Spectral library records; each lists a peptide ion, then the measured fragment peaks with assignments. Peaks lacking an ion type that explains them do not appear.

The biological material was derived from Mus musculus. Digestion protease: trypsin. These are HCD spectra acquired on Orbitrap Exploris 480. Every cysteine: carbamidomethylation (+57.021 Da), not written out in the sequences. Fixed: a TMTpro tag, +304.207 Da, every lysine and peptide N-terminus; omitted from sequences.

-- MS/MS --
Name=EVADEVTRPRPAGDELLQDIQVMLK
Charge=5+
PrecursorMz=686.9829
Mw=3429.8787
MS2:
101.0710; 13.2 = imm. Q
104.0529; 6.2 = imm. M
183.1126; 1.9 = int(VT-H2O)
201.1232; 4.0 = int(VT)
203.1211; 2.9 = int(VM-CO)
231.1160; 1.5 = int(VM)
242.1497; 2.4 = int(LQ)
244.0926; 3.9 = int(QD)
282.7052; 1.5 = y2^2
305.2142; 2.1 = tag ion
357.1763; 2.6 = int(LQD)
451.3195; 37.7 = y1
564.4036; 31.3 = y2
599.9847; 9.9 = b14^3
602.8274; 2.1 = b8^2
642.9988; 15.7 = b15^3
680.6935; 21.7 = b16^3
695.4438; 21.8 = y3
718.3882; 23.1 = b17^3
761.0743; 9.3 = b18^3
794.5125; 9.9 = y4
799.4165; 100.0 = b19^3
837.1119; 12.1 = b20^3
848.4313; 2.3 = b5
879.7976; 20.4 = b21^3
890.9616; 1.6 = b14-NH3^2
899.4732; 2.5 = b14^2
905.5459; 1.4 = y5-NH3
912.8207; 2.9 = b22^3
922.5716; 2.1 = y5
955.4814; 3.8 = b15-NH3^2
1012.0242; 3.6 = b16-NH3^2
1020.5367; 1.4 = b16^2
1068.5649; 1.6 = b17-NH3^2
1198.6226; 3.4 = b19^2
Confidence in the match: 0.99